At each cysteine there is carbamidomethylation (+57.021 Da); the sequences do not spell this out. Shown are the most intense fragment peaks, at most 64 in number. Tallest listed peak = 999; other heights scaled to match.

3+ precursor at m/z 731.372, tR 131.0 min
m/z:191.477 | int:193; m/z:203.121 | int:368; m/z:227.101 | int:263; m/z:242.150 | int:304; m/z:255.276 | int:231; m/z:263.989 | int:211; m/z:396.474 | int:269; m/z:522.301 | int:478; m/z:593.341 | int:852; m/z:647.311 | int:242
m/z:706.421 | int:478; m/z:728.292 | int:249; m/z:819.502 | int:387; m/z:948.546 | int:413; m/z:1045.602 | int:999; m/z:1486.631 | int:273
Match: LQDTATATTEDPELLAFLSR - 90%
Formula: C95H154N24O35 | Calculated mass: 2191.1008 Da | Bonds covered: 7 of 19 | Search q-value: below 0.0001 | Source protein: GDP-fucose protein O-fucosyltransferase 4 (FUT11, Q495W5) | Protein positions: 254-273 | Measured neutral mass: 2191.094 Da | Order not fixed by the main ion series: L1-Q2, D3-D11, F17-R20
Peak assignments:
m/z:191.477 | int:193 | ann:n/a; m/z:203.121 | int:368 | ann:n/a; m/z:227.101 | int:263 | ann:int PE; m/z:242.150 | int:304 | ann:b(2); m/z:255.276 | int:231 | ann:n/a; m/z:263.989 | int:211 | ann:n/a; m/z:396.474 | int:269 | ann:n/a; m/z:522.301 | int:478 | ann:y(4); m/z:593.341 | int:852 | ann:y(5); m/z:647.311 | int:242 | ann:n/a
m/z:706.421 | int:478 | ann:y(6); m/z:728.292 | int:249 | ann:n/a; m/z:819.502 | int:387 | ann:y(7); m/z:948.546 | int:413 | ann:y(8); m/z:1045.602 | int:999 | ann:y(9); m/z:1486.631 | int:273 | ann:n/a

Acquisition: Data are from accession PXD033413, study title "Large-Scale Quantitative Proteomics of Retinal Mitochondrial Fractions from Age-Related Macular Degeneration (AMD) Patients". The sample was prepared from Homo sapiens. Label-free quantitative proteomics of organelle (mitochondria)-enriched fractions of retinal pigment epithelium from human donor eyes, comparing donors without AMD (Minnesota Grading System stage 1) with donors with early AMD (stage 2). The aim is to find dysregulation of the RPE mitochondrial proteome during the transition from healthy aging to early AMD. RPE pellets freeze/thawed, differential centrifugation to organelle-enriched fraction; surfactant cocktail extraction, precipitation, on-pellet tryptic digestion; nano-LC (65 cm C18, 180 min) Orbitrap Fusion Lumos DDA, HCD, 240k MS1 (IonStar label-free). Conditions of this sample: material: retinal pigment epithelium, organelle-enriched fraction; clinical group: no AMD (Minnesota Grading System stage 1). The peptides result from digestion with trypsin. Measured on Orbitrap Fusion Lumos.